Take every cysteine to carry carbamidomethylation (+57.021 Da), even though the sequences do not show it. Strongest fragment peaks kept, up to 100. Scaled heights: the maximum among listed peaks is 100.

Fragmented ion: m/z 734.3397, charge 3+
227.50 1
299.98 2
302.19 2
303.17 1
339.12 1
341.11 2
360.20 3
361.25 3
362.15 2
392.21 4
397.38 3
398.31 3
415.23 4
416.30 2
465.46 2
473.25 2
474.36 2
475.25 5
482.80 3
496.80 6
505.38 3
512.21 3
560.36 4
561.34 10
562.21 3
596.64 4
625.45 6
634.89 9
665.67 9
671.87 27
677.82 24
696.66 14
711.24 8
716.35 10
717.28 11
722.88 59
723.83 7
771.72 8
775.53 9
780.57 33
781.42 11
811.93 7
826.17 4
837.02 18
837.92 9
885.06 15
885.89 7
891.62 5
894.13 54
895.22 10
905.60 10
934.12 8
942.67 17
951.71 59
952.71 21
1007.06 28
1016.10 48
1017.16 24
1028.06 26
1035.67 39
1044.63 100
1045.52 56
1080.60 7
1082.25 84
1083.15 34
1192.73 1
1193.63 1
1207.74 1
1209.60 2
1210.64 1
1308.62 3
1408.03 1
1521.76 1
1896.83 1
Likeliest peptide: no confident match

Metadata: The biological material was derived from Arabidopsis thaliana. Proteins were subjected to digestion with trypsin. Which instrument? LTQ Orbitrap Velos. Fragment m/z values are accurate only to about 0.5.